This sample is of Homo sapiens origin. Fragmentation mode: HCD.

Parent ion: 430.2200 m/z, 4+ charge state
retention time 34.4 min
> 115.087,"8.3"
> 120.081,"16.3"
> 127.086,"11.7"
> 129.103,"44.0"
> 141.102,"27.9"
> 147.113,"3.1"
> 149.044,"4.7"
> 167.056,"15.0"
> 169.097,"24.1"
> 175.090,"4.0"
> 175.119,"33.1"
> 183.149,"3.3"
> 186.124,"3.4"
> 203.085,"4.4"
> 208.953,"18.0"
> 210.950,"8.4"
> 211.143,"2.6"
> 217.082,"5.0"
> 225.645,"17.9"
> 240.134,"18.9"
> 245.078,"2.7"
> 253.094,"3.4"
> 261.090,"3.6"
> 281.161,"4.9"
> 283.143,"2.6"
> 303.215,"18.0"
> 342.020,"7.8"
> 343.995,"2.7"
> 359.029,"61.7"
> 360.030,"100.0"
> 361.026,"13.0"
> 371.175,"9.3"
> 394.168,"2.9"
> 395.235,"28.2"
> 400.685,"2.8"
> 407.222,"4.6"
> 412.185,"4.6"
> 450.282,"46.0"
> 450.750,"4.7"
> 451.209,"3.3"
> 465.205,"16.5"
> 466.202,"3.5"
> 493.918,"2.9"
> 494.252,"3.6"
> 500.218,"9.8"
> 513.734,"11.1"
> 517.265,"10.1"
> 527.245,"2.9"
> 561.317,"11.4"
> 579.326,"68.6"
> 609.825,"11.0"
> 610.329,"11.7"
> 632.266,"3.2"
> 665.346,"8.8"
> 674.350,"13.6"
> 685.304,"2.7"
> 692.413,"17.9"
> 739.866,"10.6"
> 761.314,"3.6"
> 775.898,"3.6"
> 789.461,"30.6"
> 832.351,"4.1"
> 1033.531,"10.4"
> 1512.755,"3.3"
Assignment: PAAMEGKDEPLEFKR
Conf.: 0.99
Mods: none; Formula: C75H120N20O24S; Calculated mass: 1716.8505 Da; Explained intensity: 60%; Backbone bonds with an ion: 12 of 14; Protein: DNA-directed RNA polymerase III subunit RPC1 (POLR3A, O14802); Residues: 909-923; Organism: Homo sapiens
Fragment annotation: [(120.081, "F immonium"), (141.102, "a2"), (169.097, "b2"), (175.090, "internal AM-CO"), (175.119, "y1"), (183.149, "internal PL-CO"), (186.124, "internal GK"), (203.085, "internal AM"), (211.143, "internal PL"), (217.082, "internal DE-CO"), (225.645, "y3 2+"), (240.134, "b3"), (245.078, "internal DE"), (261.090, "internal ME"), (281.161, "y4-H2O 2+"), (303.215, "y2"), (371.175, "b4"), (395.235, "y6 2+"), (400.685, "b8 2+"), (450.282, "y3"), (450.750, "y7-H2O 2+"), (465.205, "b9 2+"), (500.218, "b5"), (513.734, "b10 2+"), (517.265, "y8 2+"), (561.317, "y4-H2O"), (579.326, "y4"), (609.825, "y10 2+"), (610.329, "y10 2+ M+1"), (665.346, "y11-H2O 2+"), (674.350, "y11 2+"), (692.413, "y5"), (739.866, "y12 2+"), (789.461, "y6"), (1033.531, "y8")]